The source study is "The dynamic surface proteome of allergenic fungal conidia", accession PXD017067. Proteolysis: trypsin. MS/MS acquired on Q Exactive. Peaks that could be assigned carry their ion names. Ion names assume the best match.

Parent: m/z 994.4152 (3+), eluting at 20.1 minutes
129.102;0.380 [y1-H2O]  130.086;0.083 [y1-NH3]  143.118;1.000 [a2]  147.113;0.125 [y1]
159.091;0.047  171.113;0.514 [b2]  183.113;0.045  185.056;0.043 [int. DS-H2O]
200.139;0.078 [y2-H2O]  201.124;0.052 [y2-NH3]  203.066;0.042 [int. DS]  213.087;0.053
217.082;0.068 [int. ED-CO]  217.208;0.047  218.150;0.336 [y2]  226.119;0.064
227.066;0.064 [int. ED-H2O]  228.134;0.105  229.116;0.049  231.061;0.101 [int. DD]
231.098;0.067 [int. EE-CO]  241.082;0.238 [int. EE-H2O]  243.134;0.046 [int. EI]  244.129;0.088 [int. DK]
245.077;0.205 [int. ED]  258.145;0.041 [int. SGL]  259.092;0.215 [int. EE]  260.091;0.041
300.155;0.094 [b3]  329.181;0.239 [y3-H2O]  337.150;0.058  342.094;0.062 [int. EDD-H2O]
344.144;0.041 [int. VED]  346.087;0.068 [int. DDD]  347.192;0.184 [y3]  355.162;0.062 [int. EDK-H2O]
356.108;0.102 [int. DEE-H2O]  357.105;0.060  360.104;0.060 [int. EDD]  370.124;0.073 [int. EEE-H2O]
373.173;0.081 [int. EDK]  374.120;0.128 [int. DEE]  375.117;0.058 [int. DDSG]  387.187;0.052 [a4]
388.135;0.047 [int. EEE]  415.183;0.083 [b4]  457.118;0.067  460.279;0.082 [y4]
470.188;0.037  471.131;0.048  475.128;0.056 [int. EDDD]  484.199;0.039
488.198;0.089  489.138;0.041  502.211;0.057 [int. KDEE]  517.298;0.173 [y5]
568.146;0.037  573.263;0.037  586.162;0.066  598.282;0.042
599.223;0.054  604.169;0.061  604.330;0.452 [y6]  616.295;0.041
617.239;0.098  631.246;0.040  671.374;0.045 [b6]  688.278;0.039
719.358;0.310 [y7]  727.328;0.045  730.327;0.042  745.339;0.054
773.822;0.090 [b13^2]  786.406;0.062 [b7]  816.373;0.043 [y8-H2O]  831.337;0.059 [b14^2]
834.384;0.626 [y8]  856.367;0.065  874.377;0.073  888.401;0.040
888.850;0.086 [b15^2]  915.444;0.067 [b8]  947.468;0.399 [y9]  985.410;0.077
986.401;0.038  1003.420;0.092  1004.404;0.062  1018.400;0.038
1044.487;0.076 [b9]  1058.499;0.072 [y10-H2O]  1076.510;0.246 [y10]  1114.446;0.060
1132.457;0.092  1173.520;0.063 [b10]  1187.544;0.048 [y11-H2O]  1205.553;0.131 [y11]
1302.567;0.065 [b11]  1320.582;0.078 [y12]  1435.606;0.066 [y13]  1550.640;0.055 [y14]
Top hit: AVEDKKDEEEEEDDDEEIDDSGLEAK (confidence 99%)
Mods: none | Elemental formula: C119H185N29O60 | Calculated monoisotopic mass: 2980.2317 Da | Explained intensity: 80% | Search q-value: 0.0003 | Neutral mass: 2980.224 Da